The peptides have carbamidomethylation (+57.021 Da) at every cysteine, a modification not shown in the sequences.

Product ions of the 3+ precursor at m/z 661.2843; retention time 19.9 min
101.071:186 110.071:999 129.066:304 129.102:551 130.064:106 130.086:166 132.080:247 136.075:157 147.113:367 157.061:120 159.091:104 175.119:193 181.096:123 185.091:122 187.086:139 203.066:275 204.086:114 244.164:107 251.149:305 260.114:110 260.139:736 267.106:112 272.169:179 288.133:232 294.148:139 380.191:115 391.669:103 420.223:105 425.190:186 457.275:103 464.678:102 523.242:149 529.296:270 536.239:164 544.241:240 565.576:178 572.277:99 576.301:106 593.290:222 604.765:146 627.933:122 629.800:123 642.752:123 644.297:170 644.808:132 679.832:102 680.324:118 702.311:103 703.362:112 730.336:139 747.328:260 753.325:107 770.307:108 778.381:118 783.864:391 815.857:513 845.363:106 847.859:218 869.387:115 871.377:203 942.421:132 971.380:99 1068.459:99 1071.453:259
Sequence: TWHERDQDM(+15.99)SSPTTM(+15.99)K (confidence 0.90)
Formula: C80H124N24O31S2; Matched intensity: 44%; Cleavages seen: 7 of 15; Species: Homo sapiens; Observed mass: 1980.831 Da; Residues the ladder does not order: T1-W2, E4-D8, M9-S10, P12-T14
Fragment annotation: 147.113 -> y1; 294.148 -> y2; 593.290 -> y5; 680.324 -> y6; 847.859 -> y14²⁺; 565.576 -> y14³⁺; 288.133 -> b2; 425.190 -> b3; 1068.459 -> b8; 129.102 -> y1-H2O; 130.086 -> y1-NH3; 529.296 -> y5-CH4SO; 703.362 -> y7-CH4SO; 815.857 -> y14-CH4SO²⁺; 642.752 -> b10-H2O²⁺; 260.139 -> a2; 101.071 -> Q immonium; 110.071 -> H immonium; 159.091 -> W immonium

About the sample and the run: Source organism: Homo sapiens. Recorded for this sample: strain: VCaP; material: prostate cancer cell line. enzyme=trypsin. Tandem mass spectra were obtained on Q Exactive Plus by means of HCD fragmentation.